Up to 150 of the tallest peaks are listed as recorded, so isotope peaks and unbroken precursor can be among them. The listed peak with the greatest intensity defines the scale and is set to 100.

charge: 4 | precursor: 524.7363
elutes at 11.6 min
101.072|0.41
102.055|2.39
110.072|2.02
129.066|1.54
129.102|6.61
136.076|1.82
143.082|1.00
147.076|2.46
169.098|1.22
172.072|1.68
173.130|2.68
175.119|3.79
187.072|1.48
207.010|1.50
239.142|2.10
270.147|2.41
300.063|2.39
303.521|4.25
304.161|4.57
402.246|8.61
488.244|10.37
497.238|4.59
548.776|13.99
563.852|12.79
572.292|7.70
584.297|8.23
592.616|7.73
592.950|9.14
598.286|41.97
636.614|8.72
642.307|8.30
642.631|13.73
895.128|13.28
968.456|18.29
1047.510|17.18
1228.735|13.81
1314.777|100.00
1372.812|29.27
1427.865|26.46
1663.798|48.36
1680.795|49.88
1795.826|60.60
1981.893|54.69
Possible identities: {"GGGEDERYQESVAEREER": 0.90}
Precursor mass error: -2.0 ppm
Share of listed intensity explained: 30%
Bonds covered: 7 of 17
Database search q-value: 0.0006
Protein: SKI-interacting protein SKIP SNW domain-containing protein (CHLRE_01g051100v5, A0A2K3E831)
Position in protein: 441-458
Species: Chlamydomonas reinhardtii
Precursor neutral mass: 2094.916 Da
Order not fixed by the main ion series: E6-E10, S11-E16
Assigned peaks: 101.072 (imm(Q)), 102.055 (imm(E)), 136.076 (imm(Y)), 172.072 (b3), 175.119 (y1), 304.161 (y2), 488.244 (y8++), 1680.795 (y13), 1795.826 (y14), 1981.893 (y16)

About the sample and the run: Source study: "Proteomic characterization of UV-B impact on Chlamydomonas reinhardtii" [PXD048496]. The sample material stems from Chlamydomonas reinhardtii. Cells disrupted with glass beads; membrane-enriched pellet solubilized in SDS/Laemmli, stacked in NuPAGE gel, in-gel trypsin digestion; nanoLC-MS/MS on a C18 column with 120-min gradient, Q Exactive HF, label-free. Conditions of this sample: material: cells, membrane-enriched pellet; treatment: control (UV-B blocked); time: 16 h; medium: High Salt Medium. Proteins were digested with trypsin. Analysis was carried out on Q Exactive HF.